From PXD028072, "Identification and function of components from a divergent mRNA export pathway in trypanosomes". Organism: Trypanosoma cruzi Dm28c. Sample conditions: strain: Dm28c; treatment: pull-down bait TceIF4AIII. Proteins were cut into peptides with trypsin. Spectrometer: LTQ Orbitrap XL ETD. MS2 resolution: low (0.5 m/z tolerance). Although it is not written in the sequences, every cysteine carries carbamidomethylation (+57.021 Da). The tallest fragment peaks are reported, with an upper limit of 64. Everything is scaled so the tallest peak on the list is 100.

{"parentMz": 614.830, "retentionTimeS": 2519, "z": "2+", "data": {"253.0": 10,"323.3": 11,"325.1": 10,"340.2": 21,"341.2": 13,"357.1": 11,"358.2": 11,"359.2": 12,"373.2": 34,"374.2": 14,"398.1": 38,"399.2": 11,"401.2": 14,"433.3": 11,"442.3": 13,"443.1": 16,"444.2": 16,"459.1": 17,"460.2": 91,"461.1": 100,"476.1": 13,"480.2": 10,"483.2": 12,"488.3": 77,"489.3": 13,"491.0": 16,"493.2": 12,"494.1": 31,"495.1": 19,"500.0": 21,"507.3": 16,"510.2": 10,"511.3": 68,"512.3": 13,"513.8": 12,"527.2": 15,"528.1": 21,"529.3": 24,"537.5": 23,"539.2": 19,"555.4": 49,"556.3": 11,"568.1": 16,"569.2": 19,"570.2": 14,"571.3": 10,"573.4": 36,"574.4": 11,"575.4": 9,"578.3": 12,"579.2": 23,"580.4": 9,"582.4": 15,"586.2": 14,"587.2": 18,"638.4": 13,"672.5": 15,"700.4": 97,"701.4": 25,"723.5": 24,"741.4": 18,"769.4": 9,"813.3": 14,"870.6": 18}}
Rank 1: none found
Neutral mass: 1227.645 Da